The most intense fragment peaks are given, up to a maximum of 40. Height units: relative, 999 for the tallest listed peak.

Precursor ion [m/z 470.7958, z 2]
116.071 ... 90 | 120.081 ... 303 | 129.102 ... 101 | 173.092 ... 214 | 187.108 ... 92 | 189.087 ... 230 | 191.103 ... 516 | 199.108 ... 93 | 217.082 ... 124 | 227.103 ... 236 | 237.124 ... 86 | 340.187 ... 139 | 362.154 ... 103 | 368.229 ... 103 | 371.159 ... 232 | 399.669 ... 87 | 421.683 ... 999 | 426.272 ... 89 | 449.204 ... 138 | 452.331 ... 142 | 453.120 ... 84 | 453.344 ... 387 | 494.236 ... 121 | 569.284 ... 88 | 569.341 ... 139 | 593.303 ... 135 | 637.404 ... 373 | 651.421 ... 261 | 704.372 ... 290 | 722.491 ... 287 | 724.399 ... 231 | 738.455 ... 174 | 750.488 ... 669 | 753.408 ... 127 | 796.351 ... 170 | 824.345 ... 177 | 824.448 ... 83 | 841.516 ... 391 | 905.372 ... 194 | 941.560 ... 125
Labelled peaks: 750.488 is b7, 191.103 is y2, 841.516 is y8, 637.404 is b6, 722.491 is a7, 651.421 is internal PKLQAI, 173.092 is y2-18, 426.272 is b8^2
First choice: VPKLQAITA
Match confidence: 0.95
Modified residues: none; Molecular formula: C43H77N11O12; Calculated monoisotopic mass: 939.5753 Da; Intensity explained: 32%; Backbone bonds with an ion: 4 of 8; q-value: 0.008; Protein match: Lysine-specific demethylase 2A (KDM2A, Q9Y2K7); Protein positions: 816-824; Taxon: Homo sapiens; Order not shown by the fragments: P2-A6

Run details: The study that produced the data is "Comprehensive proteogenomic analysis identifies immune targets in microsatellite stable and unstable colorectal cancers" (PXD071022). This one is from Homo sapiens. Protease treatment was omitted before the peptides were measured. Mass spectrometer: Orbitrap Ascend.